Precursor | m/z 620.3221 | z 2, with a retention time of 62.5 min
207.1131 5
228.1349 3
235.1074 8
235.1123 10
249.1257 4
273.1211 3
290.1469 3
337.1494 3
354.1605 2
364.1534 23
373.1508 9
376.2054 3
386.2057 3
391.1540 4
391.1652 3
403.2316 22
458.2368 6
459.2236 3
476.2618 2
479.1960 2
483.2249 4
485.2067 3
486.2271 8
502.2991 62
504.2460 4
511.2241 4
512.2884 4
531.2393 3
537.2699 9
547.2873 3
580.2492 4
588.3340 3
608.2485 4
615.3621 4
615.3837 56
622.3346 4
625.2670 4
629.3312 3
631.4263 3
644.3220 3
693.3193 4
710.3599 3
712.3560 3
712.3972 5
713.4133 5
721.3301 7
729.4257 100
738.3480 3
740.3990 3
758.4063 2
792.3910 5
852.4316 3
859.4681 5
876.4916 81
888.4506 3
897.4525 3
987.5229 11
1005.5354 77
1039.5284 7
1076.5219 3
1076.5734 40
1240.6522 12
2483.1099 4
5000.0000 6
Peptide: YAEFNLVLDR (very high, 99%)
Elemental formula: C57H86N14O17 | Theoretical neutral mass: 1238.6295 Da | Precursor mass error: +0.1 ppm | Intensity explained: 77% | Precursor neutral mass: 1238.630 Da
Assigned peaks:
ion	m/z
a2	207.1131
internal NL	228.1349
b2	235.1074
y2-17	273.1211
y2	290.1469
b3	364.1534
internal EFN-18	373.1508
y3-17	386.2057
internal EFN	391.1652
y3	403.2316
a4	483.2249
y4	502.2991
internal EFNL	504.2460
b4	511.2241
y5	615.3837
b5	625.2670
y6-17	712.3972
b6-17	721.3301
y6	729.4257
b6	738.3480
y7-17	859.4681
y7	876.4916
y8-18	987.5229
y8	1005.5354
y9	1076.5734

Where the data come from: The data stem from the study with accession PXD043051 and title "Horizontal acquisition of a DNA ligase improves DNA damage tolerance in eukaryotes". The sample analysed here came from Adineta vaga. Conditions of this sample: material: whole animal soluble protein extract. The enzyme used for digestion was trypsin. Analysis was carried out on timsTOF Pro.